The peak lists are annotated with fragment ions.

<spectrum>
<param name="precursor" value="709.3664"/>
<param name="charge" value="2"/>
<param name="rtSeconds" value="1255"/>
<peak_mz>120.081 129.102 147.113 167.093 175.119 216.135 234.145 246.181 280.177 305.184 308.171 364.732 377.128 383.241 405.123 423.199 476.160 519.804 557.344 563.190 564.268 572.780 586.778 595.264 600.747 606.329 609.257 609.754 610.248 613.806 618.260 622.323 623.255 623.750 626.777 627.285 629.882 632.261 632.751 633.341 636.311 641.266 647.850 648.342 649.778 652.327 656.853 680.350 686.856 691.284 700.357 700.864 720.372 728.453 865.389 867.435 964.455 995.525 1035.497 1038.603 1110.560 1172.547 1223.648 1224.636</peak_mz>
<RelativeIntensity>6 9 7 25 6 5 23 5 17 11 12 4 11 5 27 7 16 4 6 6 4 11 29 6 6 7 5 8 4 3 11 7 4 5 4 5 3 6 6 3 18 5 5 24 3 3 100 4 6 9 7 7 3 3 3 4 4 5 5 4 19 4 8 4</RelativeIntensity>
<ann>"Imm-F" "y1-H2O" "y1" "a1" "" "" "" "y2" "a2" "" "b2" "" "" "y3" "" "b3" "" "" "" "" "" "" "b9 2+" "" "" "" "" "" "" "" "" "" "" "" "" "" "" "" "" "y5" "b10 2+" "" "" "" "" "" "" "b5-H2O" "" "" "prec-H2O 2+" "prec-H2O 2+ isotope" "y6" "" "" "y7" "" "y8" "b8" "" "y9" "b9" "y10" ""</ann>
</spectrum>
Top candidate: H(cam)LDKFSSYHVK
Confidence: possible
Runners-up: (cam)-HLDKFSSYHVK - unlikely
Protein match: Cyclic GMP-AMP synthase (CGAS, Q8N884)
Taxon: Homo sapiens

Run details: This one is from Homo sapiens. The sample: strain: HEK293A; material: cell lysate immunoprecipitate; extract: S-protein agarose pull-down, SDS-PAGE gel slices, trypsin digest. enzyme=trypsin. Instrument: LTQ Orbitrap Elite, HCD.